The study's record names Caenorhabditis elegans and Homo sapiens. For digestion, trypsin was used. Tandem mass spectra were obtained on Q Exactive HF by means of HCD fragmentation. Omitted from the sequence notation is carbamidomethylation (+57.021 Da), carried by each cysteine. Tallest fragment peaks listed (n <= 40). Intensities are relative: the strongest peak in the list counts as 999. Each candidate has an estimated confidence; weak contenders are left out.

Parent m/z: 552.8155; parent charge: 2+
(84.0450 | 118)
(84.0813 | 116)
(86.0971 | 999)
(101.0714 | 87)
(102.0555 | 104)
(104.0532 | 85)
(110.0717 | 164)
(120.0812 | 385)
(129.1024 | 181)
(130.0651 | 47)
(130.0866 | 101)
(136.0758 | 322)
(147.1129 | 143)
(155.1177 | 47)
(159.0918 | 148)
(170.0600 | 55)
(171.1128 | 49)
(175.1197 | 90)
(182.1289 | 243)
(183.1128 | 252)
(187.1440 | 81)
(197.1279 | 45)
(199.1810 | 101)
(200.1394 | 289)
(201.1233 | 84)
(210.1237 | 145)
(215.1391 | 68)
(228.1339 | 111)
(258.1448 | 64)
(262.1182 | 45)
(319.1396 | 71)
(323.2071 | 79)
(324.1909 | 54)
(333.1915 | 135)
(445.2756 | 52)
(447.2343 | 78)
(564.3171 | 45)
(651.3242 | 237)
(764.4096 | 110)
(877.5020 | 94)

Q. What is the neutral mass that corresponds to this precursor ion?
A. First m/z − 1.00728, then × 2: 1103.616 Da.

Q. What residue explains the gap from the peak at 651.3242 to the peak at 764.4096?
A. The gap equals 113.0854 and corresponds to leucine or isoleucine (L/I), which has a residue mass of 113.0841.

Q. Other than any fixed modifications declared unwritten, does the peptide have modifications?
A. No modifications to list.

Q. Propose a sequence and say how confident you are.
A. QVLLGFNWK
Assignment confidence: 0.99
Runners-up: none in contention

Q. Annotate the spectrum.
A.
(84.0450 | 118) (immonium Q-NH3)
(84.0813 | 116) (immonium K-NH3)
(86.0971 | 999) (immonium L/I)
(101.0714 | 87) (a(1))
(102.0555 | 104) (?)
(104.0532 | 85) (?)
(110.0717 | 164) (?)
(120.0812 | 385) (immonium F)
(129.1024 | 181) (y(1)-H2O)
(130.0651 | 47) (?)
(130.0866 | 101) (y(1)-NH3)
(136.0758 | 322) (?)
(147.1129 | 143) (y(1))
(155.1177 | 47) (?)
(159.0918 | 148) (immonium W)
(170.0600 | 55) (?)
(171.1128 | 49) (int(LG))
(175.1197 | 90) (?)
(182.1289 | 243) (?)
(183.1128 | 252) (?)
(187.1440 | 81) (?)
(197.1279 | 45) (?)
(199.1810 | 101) (?)
(200.1394 | 289) (a(2))
(201.1233 | 84) (?)
(210.1237 | 145) (b(2)-H2O)
(215.1391 | 68) (?)
(228.1339 | 111) (b(2))
(258.1448 | 64) (?)
(262.1182 | 45) (int(FN))
(319.1396 | 71) (int(GFN))
(323.2071 | 79) (b(3)-H2O)
(324.1909 | 54) (b(3)-NH3)
(333.1915 | 135) (y(2))
(445.2756 | 52) (?)
(447.2343 | 78) (y(3))
(564.3171 | 45) (?)
(651.3242 | 237) (y(5))
(764.4096 | 110) (y(6))
(877.5020 | 94) (?)